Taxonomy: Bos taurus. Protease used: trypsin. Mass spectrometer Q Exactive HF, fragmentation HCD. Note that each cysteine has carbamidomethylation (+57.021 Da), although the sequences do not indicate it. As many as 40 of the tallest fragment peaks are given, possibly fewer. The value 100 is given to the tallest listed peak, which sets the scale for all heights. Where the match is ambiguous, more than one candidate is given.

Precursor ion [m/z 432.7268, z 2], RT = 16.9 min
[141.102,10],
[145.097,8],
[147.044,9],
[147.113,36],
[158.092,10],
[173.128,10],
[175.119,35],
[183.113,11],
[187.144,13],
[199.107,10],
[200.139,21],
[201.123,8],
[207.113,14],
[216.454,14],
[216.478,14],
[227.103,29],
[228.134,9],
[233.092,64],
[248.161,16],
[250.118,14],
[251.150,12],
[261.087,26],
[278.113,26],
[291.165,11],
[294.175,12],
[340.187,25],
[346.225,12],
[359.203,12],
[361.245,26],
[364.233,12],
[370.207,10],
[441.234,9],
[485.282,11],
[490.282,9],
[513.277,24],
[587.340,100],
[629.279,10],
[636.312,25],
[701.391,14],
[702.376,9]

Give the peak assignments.
y5+ at 587.340, y1+ at 147.113, b2+ at 278.113, y3+ at 361.245, b2-NH3+ at 261.087, internal PEL at 340.187, y2+ at 248.161, a2+ at 250.118, y6+ at 701.391, y5++ at 294.175, internal PELT at 441.234, y4+ at 490.282

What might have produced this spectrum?
YNPELTK
How sure: confident, 99%
Competing matches: nothing close